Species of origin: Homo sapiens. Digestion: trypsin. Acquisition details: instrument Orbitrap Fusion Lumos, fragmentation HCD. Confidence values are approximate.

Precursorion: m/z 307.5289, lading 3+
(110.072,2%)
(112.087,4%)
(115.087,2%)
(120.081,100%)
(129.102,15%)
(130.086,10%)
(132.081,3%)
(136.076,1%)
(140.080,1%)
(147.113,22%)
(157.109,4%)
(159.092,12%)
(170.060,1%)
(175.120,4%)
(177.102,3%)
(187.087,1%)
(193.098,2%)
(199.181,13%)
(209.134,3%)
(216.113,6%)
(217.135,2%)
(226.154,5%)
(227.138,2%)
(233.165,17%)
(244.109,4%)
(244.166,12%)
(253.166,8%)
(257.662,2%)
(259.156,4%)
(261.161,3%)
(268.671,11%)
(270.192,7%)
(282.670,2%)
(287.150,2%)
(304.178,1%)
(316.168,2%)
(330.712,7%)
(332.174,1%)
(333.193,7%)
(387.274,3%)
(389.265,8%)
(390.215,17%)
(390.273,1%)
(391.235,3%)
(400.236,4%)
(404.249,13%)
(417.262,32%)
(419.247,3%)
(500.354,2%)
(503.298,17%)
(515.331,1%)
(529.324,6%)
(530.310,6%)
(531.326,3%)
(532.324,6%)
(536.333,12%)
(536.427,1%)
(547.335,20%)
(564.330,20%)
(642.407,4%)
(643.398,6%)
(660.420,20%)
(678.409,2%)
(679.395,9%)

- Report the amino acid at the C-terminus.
  Lysine, i.e. K.

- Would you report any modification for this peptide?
  No modification to report.

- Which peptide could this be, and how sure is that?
  IFIRFPK
Confidence: 0.99

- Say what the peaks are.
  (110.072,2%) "n/a"
(112.087,4%) "R-NH3 immonium"
(115.087,2%) "n/a"
(120.081,100%) "F immonium"
(129.102,15%) "y1-H2O"
(130.086,10%) "y1-NH3"
(132.081,3%) "n/a"
(136.076,1%) "n/a"
(140.080,1%) "n/a"
(147.113,22%) "y1"
(157.109,4%) "n/a"
(159.092,12%) "n/a"
(170.060,1%) "n/a"
(175.120,4%) "n/a"
(177.102,3%) "n/a"
(187.087,1%) "n/a"
(193.098,2%) "n/a"
(199.181,13%) "n/a"
(209.134,3%) "n/a"
(216.113,6%) "n/a"
(217.135,2%) "n/a"
(226.154,5%) "y2-H2O"
(227.138,2%) "y2-NH3"
(233.165,17%) "a2"
(244.109,4%) "n/a"
(244.166,12%) "y2"
(253.166,8%) "n/a"
(257.662,2%) "n/a"
(259.156,4%) "n/a"
(261.161,3%) "b2"
(268.671,11%) "n/a"
(270.192,7%) "IR internal"
(282.670,2%) "n/a"
(287.150,2%) "n/a"
(304.178,1%) "RF internal"
(316.168,2%) "n/a"
(330.712,7%) "y5++"
(332.174,1%) "n/a"
(333.193,7%) "n/a"
(387.274,3%) "n/a"
(389.265,8%) "n/a"
(390.215,17%) "n/a"
(390.273,1%) "n/a"
(391.235,3%) "y3"
(400.236,4%) "n/a"
(404.249,13%) "y6++"
(417.262,32%) "FIR internal"
(419.247,3%) "n/a"
(500.354,2%) "n/a"
(503.298,17%) "n/a"
(515.331,1%) "n/a"
(529.324,6%) "y4-H2O"
(530.310,6%) "y4-NH3"
(531.326,3%) "n/a"
(532.324,6%) "n/a"
(536.333,12%) "n/a"
(536.427,1%) "n/a"
(547.335,20%) "y4"
(564.330,20%) "FIRF internal"
(642.407,4%) "n/a"
(643.398,6%) "y5-NH3"
(660.420,20%) "y5"
(678.409,2%) "n/a"
(679.395,9%) "n/a"